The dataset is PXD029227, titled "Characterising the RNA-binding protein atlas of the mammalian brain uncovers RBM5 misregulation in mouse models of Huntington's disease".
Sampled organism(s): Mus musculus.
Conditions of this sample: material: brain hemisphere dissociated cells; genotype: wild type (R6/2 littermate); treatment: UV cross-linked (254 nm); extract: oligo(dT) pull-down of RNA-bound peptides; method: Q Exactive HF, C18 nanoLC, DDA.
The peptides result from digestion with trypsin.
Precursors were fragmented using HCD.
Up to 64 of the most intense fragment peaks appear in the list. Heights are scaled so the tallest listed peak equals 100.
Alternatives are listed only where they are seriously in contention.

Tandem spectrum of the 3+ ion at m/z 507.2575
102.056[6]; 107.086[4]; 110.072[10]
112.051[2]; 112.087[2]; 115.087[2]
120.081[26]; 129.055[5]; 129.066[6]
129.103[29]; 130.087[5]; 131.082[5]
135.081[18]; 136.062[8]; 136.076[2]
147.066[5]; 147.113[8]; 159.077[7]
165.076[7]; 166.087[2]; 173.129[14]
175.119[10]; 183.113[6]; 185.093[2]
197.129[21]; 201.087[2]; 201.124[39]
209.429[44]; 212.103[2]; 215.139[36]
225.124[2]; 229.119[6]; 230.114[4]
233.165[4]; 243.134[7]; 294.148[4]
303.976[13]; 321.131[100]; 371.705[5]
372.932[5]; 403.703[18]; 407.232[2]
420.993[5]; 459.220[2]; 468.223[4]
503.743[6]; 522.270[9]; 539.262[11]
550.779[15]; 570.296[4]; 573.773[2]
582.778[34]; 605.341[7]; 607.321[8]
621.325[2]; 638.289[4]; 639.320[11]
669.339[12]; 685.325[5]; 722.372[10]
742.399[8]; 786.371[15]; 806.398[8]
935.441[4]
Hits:
  EILSAAEHFSM(+15.99)IR (more likely than not)
  EIISAAEHFSM(+15.99)IR (less likely)
The I/L forms fit the peaks equally well.
Precursor neutral mass: 1518.751 Da
Fragment assignments (top candidate): 215.14: a2, 582.78: y10^2, 120.08: F immonium, 403.70: y6^2, 550.78: y10-64^2, 669.34: y5, 539.26: y9^2, 639.32: y11^2, 175.12: y1, 110.07: H immonium, 522.27: y4, 607.32: y11-64^2, 742.40: y6-64, 806.40: y6, 605.34: y5-64, 243.13: b2, 503.74: y8^2, 102.06: a1, 371.71: y6-64^2, 230.11: int SAA, 935.44: y7, 468.22: y7^2, 212.10: int SAA-18, 459.22: y7-18^2, 573.77: y10-18^2, 112.09: R-17 immonium, 225.12: b2-18